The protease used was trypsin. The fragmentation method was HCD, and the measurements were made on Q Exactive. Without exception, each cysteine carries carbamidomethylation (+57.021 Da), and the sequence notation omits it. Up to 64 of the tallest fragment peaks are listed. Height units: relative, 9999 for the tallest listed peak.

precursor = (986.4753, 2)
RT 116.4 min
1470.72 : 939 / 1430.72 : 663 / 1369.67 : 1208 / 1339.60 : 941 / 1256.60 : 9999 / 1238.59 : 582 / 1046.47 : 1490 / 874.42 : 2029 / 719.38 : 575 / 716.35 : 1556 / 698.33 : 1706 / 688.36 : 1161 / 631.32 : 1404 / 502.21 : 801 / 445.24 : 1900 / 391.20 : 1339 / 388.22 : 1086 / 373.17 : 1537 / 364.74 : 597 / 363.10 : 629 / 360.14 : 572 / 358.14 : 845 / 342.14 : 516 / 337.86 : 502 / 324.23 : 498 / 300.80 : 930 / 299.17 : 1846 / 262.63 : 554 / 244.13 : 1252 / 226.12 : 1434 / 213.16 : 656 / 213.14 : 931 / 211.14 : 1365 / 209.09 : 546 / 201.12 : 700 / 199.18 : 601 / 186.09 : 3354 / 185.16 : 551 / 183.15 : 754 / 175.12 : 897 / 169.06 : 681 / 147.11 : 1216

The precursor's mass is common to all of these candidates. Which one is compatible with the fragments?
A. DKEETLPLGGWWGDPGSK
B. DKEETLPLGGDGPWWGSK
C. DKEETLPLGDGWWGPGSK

C. Series b and y, matched ions: 10 for A, 9 for B and 13 for C.

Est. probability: 0.99
What each peak is:
- y1, 147.11
- y4, 388.22
- y5, 445.24
- y6, 631.32
- y8, 874.42
- y10, 1046.47
- y12, 1256.60
- y13, 1369.67
- y14, 1470.72
- b2, 244.13
- b3, 373.17
- b4, 502.21
- b6, 716.35
- y12-H2O, 1238.59
- b2-H2O, 226.12
- b6-H2O, 698.33
- a6, 688.36
- int. LP-CO, 183.15
- int. LP, 211.14
- int. LPL, 324.23